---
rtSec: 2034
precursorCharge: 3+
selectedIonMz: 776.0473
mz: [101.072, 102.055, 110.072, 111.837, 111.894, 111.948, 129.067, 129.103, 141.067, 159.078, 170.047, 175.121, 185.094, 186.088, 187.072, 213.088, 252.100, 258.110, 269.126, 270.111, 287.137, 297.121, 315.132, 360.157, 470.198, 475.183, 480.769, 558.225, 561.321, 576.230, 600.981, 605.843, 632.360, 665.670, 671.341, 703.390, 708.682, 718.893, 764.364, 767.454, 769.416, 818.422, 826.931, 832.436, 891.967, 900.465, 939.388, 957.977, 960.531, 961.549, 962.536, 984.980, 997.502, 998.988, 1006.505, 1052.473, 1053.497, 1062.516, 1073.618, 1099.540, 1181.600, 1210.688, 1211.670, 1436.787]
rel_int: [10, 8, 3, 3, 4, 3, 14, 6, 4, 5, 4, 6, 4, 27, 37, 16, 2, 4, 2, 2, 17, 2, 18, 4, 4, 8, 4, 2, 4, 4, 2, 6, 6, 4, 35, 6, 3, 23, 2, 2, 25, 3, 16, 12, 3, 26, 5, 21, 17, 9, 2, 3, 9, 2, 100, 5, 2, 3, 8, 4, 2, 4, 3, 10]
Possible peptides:
  GAGEPDFDTPEHIKEAAMAAIR | 99%
Elemental formula: C100H156N28O34S | Theoretical neutral mass: 2325.1059 Da | Share of listed intensity explained: 80% | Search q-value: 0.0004 | Peptide ends: one end was not made by the enzyme
Peaks accounted for:
mz,ion
175.121,y1
561.321,y5
632.360,y6
703.390,y7
832.436,y8
960.531,y9
480.769,y9(2+)
1073.618,y10
1210.688,y11
605.843,y11(2+)
1436.787,y13
718.893,y13(2+)
769.416,y14(2+)
826.931,y15(2+)
900.465,y16(2+)
957.977,y17(2+)
1006.505,y18(2+)
1099.540,y20(2+)
129.067,b2
186.088,b3
315.132,b4
818.422,y15-NH3(2+)
997.502,y18-H2O(2+)
1062.516,y19-NH3(2+)
297.121,b4-H2O
101.072,a2
287.137,a4
159.078,int GE-CO
185.094,int PD-CO
187.072,int GE
213.088,int PD
258.110,int AGE
360.157,int PDF
475.183,int PDFD
576.230,int PDFDT
102.055,imm. E
110.072,imm. H

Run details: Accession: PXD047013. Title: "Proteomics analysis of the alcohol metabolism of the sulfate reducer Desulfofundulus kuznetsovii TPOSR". The sample was obtained from Desulfofundulus sp. TPOSR. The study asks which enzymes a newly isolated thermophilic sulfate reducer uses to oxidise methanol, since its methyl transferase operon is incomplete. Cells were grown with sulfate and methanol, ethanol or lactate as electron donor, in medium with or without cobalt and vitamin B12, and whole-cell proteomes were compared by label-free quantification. The sample: strain: TPOSR (DSM 110707); genome: GCF_011393055.1; material: cells; time: mid-exponential phase. Digestion was done with trypsin. Spectra were recorded on Orbitrap Exploris 480 using HCD fragmentation.